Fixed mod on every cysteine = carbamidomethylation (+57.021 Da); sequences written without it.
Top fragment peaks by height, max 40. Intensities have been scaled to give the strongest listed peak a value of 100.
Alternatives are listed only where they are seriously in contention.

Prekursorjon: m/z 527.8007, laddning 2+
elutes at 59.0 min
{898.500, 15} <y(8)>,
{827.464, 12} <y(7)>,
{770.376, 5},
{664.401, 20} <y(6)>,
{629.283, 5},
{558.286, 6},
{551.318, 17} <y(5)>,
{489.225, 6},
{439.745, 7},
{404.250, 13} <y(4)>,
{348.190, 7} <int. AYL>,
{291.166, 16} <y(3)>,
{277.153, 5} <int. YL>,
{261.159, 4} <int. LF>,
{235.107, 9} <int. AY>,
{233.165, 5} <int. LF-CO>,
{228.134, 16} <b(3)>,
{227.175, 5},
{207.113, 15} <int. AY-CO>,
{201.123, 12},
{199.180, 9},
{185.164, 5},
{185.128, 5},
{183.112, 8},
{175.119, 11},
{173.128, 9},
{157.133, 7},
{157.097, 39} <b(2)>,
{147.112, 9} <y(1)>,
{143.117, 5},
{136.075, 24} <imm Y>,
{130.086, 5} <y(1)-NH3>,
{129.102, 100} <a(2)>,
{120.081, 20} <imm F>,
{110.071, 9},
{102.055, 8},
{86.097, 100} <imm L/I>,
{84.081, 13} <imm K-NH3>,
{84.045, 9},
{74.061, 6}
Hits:
#1 GVAYLFLGSK (prob. 99%)
Modified residues: none
Chemical formula: C51H79N11O13
Monoisotopic mass: 1053.5859 Da
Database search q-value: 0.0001
Species: Moorella thermoacetica

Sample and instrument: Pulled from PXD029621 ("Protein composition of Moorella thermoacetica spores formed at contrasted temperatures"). Sample from Moorella thermoacetica ATCC 39073. Sample details: strain: ATCC 39073; material: spores; treatment: sporulation at 55 °C; medium: meat liver agar; extract: total spore protein extract. Enzyme: trypsin. Run on Exactive Plus, fragmented with HCD.